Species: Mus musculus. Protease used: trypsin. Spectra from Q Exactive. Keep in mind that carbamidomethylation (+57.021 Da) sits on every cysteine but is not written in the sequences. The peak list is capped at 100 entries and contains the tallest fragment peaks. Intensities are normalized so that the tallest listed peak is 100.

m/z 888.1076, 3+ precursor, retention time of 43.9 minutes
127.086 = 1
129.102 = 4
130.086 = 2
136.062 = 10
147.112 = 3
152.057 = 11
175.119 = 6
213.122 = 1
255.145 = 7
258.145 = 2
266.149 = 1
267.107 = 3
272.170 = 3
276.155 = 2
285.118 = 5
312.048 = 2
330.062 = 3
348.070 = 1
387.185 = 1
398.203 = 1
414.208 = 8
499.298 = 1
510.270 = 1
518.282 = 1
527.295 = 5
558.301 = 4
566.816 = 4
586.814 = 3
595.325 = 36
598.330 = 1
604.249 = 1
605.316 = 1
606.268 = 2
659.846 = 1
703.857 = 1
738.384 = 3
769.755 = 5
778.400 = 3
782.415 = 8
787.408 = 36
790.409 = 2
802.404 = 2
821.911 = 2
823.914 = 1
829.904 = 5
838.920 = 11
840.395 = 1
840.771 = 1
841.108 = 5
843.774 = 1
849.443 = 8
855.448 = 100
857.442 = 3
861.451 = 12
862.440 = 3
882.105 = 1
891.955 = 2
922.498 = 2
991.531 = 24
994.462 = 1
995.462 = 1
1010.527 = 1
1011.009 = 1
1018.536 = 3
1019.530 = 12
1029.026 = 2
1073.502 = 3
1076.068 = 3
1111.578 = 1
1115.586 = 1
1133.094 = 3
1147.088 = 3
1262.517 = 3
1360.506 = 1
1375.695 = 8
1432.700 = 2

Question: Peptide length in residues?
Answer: A total of 26 residues.

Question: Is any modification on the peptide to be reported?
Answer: Yes, it has phosphorylation on S10.

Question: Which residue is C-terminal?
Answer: Residue: arginine (R).

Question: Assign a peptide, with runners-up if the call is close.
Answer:
1) AADRLPNLAS(+79.97)PSAEGPPRPSPGTAPR [secure]

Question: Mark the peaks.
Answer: y1 at 175.119; y2-NH3 at 255.145; y2 at 272.170; b4 at 414.208; a5 at 499.298; b5-NH3 at 510.270; y10 2+ at 518.282; b5 at 527.295; y11-NH3 2+ at 558.301; y11 2+ at 566.816; y12-NH3 2+ at 586.814; y12 2+ at 595.325; y6 at 598.330; y13 2+ at 659.846; b7 at 738.384; y16-H2O 2+ at 778.400; y8 at 782.415; y16 2+ at 787.408; y23 3+ at 802.404; y17-H3PO4 2+ at 821.911; p-H3PO4 3+ at 855.448; y18-H3PO4 2+ at 857.442; p-H2O 3+ at 882.105; b18-H3PO4 2+ at 891.955; b9 at 922.498; b10-H3PO4 at 991.531; y10-NH3 at 1018.536; y21-H3PO4 2+ at 1019.530; y22-H3PO4 2+ at 1076.068; b23-H3PO4 2+ at 1111.578; y11-NH3 at 1115.586; b24-H3PO4 2+ at 1147.088; b14-H3PO4 at 1375.695; b15-H3PO4 at 1432.700